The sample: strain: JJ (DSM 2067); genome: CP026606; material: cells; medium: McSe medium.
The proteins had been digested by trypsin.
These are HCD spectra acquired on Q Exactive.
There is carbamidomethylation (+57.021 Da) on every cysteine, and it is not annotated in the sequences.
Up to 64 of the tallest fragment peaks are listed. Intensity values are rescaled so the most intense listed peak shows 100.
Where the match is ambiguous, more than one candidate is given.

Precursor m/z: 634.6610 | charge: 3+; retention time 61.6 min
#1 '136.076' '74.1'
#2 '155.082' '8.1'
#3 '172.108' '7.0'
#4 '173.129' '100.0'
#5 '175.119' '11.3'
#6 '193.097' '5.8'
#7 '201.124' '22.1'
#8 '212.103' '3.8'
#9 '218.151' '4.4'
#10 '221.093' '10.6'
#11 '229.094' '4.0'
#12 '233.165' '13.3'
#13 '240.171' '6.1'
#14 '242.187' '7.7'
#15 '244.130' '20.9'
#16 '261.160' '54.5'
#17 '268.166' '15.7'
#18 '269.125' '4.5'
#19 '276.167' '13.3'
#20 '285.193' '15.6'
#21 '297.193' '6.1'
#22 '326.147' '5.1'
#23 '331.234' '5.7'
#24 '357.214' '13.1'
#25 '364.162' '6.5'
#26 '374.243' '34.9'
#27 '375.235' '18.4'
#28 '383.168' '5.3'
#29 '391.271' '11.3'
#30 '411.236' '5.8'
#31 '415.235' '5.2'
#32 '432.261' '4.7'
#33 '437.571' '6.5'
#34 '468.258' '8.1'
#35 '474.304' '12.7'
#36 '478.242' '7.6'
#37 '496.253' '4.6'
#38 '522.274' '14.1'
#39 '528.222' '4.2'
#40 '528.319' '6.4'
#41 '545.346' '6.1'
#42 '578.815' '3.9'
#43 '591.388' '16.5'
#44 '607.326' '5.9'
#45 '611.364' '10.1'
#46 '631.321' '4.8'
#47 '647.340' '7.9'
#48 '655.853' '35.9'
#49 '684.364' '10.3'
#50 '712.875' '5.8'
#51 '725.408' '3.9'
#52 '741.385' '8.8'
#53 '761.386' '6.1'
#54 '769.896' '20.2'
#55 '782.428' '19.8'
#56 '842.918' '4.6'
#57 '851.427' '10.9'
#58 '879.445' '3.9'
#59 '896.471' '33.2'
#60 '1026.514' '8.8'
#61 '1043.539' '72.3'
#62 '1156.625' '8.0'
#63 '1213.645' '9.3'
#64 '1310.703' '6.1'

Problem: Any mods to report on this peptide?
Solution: No modifications to list.

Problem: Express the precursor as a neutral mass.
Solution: In daltons, 1900.961, from (m/z − 1.00728) × 3.

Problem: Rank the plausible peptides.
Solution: SIYGGGGPGIFNGNHVVTR (confident)

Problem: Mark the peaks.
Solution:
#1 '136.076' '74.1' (imm Y)
#2 '155.082' '8.1' (internal GP)
#3 '172.108' '7.0' (none)
#4 '173.129' '100.0' (a2)
#5 '175.119' '11.3' (y1)
#6 '193.097' '5.8' (internal YG-CO)
#7 '201.124' '22.1' (b2)
#8 '212.103' '3.8' (internal GGP)
#9 '218.151' '4.4' (none)
#10 '221.093' '10.6' (internal YG)
#11 '229.094' '4.0' (internal GGGG)
#12 '233.165' '13.3' (internal IF-CO)
#13 '240.171' '6.1' (none)
#14 '242.187' '7.7' (none)
#15 '244.130' '20.9' (none)
#16 '261.160' '54.5' (internal IF)
#17 '268.166' '15.7' (internal PGI)
#18 '269.125' '4.5' (internal GGGP)
#19 '276.167' '13.3' (y2)
#20 '285.193' '15.6' (none)
#21 '297.193' '6.1' (none)
#22 '326.147' '5.1' (none)
#23 '331.234' '5.7' (none)
#24 '357.214' '13.1' (none)
#25 '364.162' '6.5' (none)
#26 '374.243' '34.9' (none)
#27 '375.235' '18.4' (y3)
#28 '383.168' '5.3' (none)
#29 '391.271' '11.3' (none)
#30 '411.236' '5.8' (none)
#31 '415.235' '5.2' (internal PGIF)
#32 '432.261' '4.7' (none)
#33 '437.571' '6.5' (none)
#34 '468.258' '8.1' (none)
#35 '474.304' '12.7' (y4)
#36 '478.242' '7.6' (none)
#37 '496.253' '4.6' (none)
#38 '522.274' '14.1' (y9++)
#39 '528.222' '4.2' (none)
#40 '528.319' '6.4' (none)
#41 '545.346' '6.1' (none)
#42 '578.815' '3.9' (y10++)
#43 '591.388' '16.5' (none)
#44 '607.326' '5.9' (y11++)
#45 '611.364' '10.1' (y5)
#46 '631.321' '4.8' (none)
#47 '647.340' '7.9' (y12-NH3++)
#48 '655.853' '35.9' (y12++)
#49 '684.364' '10.3' (y13++)
#50 '712.875' '5.8' (y14++)
#51 '725.408' '3.9' (y6)
#52 '741.385' '8.8' (y15++)
#53 '761.386' '6.1' (y16-NH3++)
#54 '769.896' '20.2' (y16++)
#55 '782.428' '19.8' (y7)
#56 '842.918' '4.6' (y17-NH3++)
#57 '851.427' '10.9' (y17++)
#58 '879.445' '3.9' (y8-NH3)
#59 '896.471' '33.2' (y8)
#60 '1026.514' '8.8' (y9-NH3)
#61 '1043.539' '72.3' (y9)
#62 '1156.625' '8.0' (y10)
#63 '1213.645' '9.3' (y11)
#64 '1310.703' '6.1' (y12)

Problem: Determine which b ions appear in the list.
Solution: b2.